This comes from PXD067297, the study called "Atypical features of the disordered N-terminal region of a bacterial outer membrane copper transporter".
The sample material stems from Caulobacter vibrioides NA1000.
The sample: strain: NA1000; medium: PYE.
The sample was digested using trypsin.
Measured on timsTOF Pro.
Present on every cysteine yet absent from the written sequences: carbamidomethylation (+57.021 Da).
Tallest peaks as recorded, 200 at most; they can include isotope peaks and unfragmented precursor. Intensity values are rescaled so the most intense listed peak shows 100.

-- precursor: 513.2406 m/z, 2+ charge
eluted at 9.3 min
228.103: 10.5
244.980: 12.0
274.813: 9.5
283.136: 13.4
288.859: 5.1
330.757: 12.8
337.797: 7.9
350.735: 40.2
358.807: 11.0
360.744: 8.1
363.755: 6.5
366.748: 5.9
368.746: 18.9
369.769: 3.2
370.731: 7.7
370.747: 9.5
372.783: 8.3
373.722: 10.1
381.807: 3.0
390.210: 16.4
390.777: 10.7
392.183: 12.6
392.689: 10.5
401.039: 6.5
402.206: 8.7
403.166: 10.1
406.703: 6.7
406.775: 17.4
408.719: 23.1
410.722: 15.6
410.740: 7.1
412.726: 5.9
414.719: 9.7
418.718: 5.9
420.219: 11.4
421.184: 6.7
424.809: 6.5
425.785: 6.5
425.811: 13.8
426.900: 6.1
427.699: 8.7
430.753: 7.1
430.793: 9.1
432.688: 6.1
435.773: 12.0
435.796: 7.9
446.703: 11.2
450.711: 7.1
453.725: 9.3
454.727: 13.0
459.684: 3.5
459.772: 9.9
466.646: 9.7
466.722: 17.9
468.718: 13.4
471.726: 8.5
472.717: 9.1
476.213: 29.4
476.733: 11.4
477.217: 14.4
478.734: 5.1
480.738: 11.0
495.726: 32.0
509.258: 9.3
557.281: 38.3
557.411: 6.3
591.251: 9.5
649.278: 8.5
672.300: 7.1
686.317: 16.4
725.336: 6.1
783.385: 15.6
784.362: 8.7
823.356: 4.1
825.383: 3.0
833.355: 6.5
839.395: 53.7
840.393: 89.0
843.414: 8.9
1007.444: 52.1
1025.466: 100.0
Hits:
  GQGPEHSSAR, probability 0.99
PTMs: none
Formula: C40H64N16O16
Theoretical neutral mass: 1024.4686 Da
Backbone bonds with an ion: 5 of 9
Protein match: 2-oxoglutarate dehydrogenase E1 component (sucA, A0A0H3C4B5)
Precursor neutral mass: 1024.467 Da
Termini: one end was not made by the enzyme
Stretches of unproven order: G1-Q2, S7-R10
Explained peaks: y7^2 392.183, y7^2 M+1 392.689, y4-H2O 402.206, y4 420.219, GPEH internal 421.184, y9-NH3^2 476.213, y5 557.281, y6 686.317, y7 783.385, y8-NH3 823.356, b9-H2O 833.355, y8 840.393, parent 1025.466